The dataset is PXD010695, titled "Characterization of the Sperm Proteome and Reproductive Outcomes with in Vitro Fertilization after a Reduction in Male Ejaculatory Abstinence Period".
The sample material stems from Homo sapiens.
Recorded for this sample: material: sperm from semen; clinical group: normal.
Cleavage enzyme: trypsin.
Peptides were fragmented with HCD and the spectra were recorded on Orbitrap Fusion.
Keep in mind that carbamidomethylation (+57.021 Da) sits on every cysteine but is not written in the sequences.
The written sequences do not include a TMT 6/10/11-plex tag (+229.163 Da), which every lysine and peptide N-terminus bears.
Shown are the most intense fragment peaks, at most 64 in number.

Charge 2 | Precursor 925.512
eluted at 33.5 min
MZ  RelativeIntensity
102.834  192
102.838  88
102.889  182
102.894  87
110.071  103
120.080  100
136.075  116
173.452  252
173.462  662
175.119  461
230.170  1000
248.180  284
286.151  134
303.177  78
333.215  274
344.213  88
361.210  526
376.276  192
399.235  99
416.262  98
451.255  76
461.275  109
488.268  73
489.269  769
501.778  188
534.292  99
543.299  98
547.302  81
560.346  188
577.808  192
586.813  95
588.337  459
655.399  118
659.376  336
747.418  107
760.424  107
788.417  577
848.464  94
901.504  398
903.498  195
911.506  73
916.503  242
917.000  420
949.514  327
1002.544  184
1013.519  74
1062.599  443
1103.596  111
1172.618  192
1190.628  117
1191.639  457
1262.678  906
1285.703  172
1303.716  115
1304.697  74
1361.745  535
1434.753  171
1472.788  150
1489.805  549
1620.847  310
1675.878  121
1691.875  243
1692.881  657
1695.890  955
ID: MQVAELTTSLMLQR
Certainty: 99%
Modified residues: only the fixed ones | Formula: C76[13C]4H141N20[15N]O24S2 | Share of listed intensity explained: 65% | Cleavages seen: 13 of 13 | Protein's organism: Homo sapiens
Interpreted peaks: y1 = 175.119 | intact tag = 230.170 | y2-17 = 286.151 | y2 = 303.177 | a1 = 333.215 | b1 = 361.210 | y3-17 = 399.235 | y3 = 416.262 | a2 = 461.275 | b2 = 489.269 | y4 = 547.302 | a3 = 560.346 | b3 = 588.337 | b4 = 659.376 | y6 = 747.418 | a5 = 760.424 | b5 = 788.417 | y7 = 848.464 | b6 = 901.504 | prec-18^2 = 916.503 | prec-17^2 = 917.000 | y8 = 949.514 | b7 = 1002.544 | y9 = 1062.599 | b8 = 1103.596 | b9-18 = 1172.618 | b9 = 1190.628 | y10 = 1191.639 | y11 = 1262.678 | b10-18 = 1285.703 | b10 = 1303.716 | y12 = 1361.745 | b11 = 1434.753 | y13-17 = 1472.788 | y13 = 1489.805